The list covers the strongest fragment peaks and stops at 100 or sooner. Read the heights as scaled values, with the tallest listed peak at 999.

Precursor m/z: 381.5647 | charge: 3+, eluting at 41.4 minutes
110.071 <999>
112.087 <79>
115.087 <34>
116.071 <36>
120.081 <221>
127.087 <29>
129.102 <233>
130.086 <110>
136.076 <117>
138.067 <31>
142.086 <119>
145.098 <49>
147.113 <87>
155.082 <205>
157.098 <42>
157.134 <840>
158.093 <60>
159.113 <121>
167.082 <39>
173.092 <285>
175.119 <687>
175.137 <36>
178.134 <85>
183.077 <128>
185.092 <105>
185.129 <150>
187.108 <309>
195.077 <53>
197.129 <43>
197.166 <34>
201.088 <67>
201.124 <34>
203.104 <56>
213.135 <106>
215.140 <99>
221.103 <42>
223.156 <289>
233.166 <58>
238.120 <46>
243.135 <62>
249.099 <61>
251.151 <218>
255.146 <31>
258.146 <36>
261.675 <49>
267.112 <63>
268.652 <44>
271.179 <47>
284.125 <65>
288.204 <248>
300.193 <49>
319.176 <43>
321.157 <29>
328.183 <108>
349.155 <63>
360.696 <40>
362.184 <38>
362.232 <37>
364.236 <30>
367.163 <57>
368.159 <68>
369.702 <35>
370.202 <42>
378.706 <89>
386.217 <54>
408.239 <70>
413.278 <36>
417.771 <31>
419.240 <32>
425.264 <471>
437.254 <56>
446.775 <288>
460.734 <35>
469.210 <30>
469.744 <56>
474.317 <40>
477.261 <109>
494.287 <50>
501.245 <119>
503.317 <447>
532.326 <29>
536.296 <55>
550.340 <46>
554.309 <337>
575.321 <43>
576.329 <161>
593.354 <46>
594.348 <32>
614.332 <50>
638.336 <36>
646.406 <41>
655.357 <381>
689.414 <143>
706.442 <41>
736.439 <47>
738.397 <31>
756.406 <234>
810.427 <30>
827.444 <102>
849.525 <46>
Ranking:
1) HLK(+58.01)IVYRR	0.75
2) none of these	0.25
Ions assigned: 110.071 H immonium, 112.087 R-NH3 immonium, 136.076 Y immonium, 158.093 y1-NH3, 175.119 y1, 223.156 a2, 251.151 b2, 413.278 int LK(+58.01)I, 419.240 b3-H2O, 437.254 b3, 446.775 y6++, 477.261 y3-NH3, 494.287 y3, 503.317 y7++, 532.326 b4-H2O, 550.340 b4, 576.329 y4-NH3, 593.354 y4, 689.414 y5-NH3, 706.442 y5

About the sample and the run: Sample source (organism): Homo sapiens. Conditions of this sample: material: immortalized podocytes, streptavidin pulldown; treatment: BioID bait Cdc42; genotype: wild type. The proteins had been digested by trypsin. Instrument = Orbitrap Fusion.